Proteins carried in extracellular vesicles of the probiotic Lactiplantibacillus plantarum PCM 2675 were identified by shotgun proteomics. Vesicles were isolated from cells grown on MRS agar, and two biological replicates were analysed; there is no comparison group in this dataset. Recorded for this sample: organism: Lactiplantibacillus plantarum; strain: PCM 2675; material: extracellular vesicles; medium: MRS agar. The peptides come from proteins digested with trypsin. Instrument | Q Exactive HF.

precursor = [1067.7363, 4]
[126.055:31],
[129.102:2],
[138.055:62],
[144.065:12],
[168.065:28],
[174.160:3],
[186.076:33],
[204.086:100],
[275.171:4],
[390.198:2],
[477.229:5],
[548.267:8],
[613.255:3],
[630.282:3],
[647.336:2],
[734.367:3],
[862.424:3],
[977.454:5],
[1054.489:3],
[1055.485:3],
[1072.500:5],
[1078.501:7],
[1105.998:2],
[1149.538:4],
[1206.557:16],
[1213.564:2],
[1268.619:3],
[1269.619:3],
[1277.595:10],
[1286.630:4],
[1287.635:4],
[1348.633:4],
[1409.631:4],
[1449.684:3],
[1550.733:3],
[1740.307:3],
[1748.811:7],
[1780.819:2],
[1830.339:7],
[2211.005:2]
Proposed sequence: GNSAASAASQQVTLSAGSQTETTAAGATDQSVASDGAK with O-linked sugar of composition HexNAc3Hex1 (+771.291 Da); the site is not settled (90%)
Matched peaks: 129.102 y1-H2O; 138.055 ox HexNAc fragment; 144.065 ox HexNAc fragment; 168.065 ox HexNAc-2H2O; 186.076 ox HexNAc-H2O; 204.086 ox HexNAc; 275.171 y3; 390.198 y4; 477.229 y5; 548.267 y6; 613.255 b8-NH3; 630.282 b8; 647.336 y7; 734.367 y8; 862.424 y9; 977.454 y10; 1054.489 b12-H2O; 1055.485 b12-H2O isotope; 1072.500 b12; 1078.501 y11; 1105.998 y24++; 1149.538 y12; 1206.557 y13; 1268.619 b14-H2O; 1269.619 b14-H2O isotope; 1277.595 y14; 1286.630 b14; 1287.635 b14 isotope; 1348.633 y15; 1449.684 y16; 1550.733 y17; 1748.811 Y0++; 1780.819 y19; 2211.005 y24